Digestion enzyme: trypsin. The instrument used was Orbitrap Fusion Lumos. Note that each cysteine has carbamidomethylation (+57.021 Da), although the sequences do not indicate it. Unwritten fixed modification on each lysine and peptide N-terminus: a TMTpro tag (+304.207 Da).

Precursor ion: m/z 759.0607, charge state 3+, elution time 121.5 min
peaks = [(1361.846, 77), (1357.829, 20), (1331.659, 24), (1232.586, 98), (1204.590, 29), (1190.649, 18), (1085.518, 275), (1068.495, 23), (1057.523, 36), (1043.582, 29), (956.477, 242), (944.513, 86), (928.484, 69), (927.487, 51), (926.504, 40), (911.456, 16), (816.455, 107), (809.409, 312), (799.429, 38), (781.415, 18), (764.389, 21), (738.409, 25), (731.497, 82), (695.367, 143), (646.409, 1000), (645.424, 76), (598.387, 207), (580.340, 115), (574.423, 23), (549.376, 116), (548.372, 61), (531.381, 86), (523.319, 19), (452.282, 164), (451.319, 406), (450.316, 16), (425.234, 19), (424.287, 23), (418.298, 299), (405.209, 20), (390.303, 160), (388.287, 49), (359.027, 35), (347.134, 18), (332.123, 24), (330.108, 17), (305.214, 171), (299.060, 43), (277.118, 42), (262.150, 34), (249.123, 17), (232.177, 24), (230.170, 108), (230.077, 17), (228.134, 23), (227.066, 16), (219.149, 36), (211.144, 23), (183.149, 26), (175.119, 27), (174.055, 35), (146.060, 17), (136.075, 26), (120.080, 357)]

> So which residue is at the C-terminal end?
Lysine (K)

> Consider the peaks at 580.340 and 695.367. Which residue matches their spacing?
Observed 115.027, residue mass 115.027, matched to aspartate (D).

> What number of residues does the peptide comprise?
A total of 12 residues.

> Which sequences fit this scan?
FQDNFEFVQW(diox)FK
Match confidence: very likely

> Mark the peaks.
{"451.319": "y1", "120.080": "F immonium", "809.409": "b4", "1085.518": "b6", "956.477": "b5", "598.387": "y2", "305.214": "intact tag", "452.282": "b1", "695.367": "b3", "580.340": "b2", "816.455": "y3", "1232.586": "b7", "944.513": "y4", "928.484": "a5", "927.487": "y4-NH3", "277.118": "int(FE)", "926.504": "y4-H2O", "799.429": "y3-NH3", "1057.523": "a6", "1043.582": "y5", "1204.590": "a7", "1331.659": "b8", "1068.495": "b6-NH3", "424.287": "a1", "228.134": "int(VQ)", "347.134": "int(QW(diox))", "781.415": "a4", "1190.649": "y6", "230.077": "int(DN)", "249.123": "int(FE-CO)"}

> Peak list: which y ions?
y1, y2, y3, y4, y5 and y6.

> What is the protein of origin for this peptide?
Microtubule-associated protein RP/EB family member 1 (Mapre1, Q61166), residues 101 to 112.

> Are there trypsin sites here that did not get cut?
None present.